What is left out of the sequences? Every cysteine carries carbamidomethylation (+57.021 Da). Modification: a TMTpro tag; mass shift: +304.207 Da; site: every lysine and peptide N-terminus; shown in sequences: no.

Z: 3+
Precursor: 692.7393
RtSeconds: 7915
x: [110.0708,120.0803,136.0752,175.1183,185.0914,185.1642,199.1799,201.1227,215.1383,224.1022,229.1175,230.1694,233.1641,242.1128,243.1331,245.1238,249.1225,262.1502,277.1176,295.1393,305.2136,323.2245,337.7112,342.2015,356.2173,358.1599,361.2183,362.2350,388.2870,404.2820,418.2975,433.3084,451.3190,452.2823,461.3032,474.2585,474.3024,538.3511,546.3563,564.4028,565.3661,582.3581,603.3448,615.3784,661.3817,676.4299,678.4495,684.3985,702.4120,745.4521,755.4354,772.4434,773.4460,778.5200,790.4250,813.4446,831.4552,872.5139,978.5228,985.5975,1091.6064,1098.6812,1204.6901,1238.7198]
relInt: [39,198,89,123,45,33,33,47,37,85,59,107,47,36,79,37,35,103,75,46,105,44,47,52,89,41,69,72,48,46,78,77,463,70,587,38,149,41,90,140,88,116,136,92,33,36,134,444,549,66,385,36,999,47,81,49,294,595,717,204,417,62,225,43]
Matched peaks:
175.12,y1 +R
262.15,y2 +S
361.22,y3 +V
474.30,y4 +L
603.34,y5 +E
831.46,y7 +EV
978.52,y8 +F
1091.61,y9 +L
1204.69,y10 +L
362.24,b1 +G
461.30,b2 +V
615.38,b4 +PG
702.41,b5 +S
773.45,b6 +A
872.51,b7 +V
985.60,b8 +L
1098.68,b9 +L
245.12,y2-NH3
813.44,y7-H2O
684.40,b5-H2O
755.44,b6-H2O
433.31,a2
745.45,a6
201.12,internal EV-CO
215.14,internal EL-CO
224.10,internal PGS-H2O
229.12,internal EV
242.11,internal PGS
243.13,internal EL
249.12,internal FE-CO
277.12,internal FE
342.20,internal VEL
358.16,internal EVE
120.08,imm F
305.21,whole tag
Sequence: GVPGSAVLLFEVELVSR
Match confidence: secure
Chemical formula: C89[13C]7H159N21[15N]2O27 | Mass error: +0.5 ppm | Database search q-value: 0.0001 | Protein match: Peptidyl-prolyl cis-trans isomerase FKBP10 (Fkbp10, Q61576) | Organism: Mus musculus

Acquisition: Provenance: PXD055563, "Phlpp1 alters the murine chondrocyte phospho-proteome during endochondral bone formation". The sample under study is from Mus musculus. Sample conditions: material: chondrocytes; extract: total protein (unenriched); fraction: 12. Digestion enzyme: trypsin. The measurements were made on Orbitrap Fusion Lumos.